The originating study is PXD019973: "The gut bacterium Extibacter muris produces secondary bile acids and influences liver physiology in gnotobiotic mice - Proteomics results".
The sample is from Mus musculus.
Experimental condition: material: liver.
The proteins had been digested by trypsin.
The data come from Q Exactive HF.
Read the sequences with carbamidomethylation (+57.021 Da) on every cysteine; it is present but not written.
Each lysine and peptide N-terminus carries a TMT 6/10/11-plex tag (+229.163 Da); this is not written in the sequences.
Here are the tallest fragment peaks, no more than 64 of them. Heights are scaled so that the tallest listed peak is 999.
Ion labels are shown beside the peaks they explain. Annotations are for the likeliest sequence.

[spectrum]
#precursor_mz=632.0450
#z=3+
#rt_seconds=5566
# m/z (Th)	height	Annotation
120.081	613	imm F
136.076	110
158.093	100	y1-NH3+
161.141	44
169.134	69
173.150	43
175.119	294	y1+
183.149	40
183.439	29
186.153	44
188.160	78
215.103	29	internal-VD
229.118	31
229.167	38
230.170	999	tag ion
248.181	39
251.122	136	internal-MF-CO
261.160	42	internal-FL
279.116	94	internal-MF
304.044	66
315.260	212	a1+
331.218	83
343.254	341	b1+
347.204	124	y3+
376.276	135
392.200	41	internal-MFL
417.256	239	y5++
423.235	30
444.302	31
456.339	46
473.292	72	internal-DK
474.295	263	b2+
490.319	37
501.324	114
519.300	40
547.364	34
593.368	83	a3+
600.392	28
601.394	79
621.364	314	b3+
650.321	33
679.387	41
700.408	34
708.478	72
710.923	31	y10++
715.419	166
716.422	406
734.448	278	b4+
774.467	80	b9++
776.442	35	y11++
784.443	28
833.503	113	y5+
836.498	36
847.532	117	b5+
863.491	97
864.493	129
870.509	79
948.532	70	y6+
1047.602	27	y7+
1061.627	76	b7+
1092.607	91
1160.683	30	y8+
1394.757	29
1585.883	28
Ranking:
1) IMFLLVDKETAR [99%]
Modified residues: only the fixed ones; Calculated monoisotopic mass: 1893.1163 Da; Precursor mass error: -1.7 ppm; Intensity explained: 65%; Backbone bonds with an ion: 9 of 11; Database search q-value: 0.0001; From protein: Na(+)/H(+) exchange regulatory cofactor NHE-RF3 (Pdzk1, Q9JIL4); Organism: Mus musculus; Neutral mass: 1893.113 Da; Order not shown by the fragments: K8-E9, T10-A11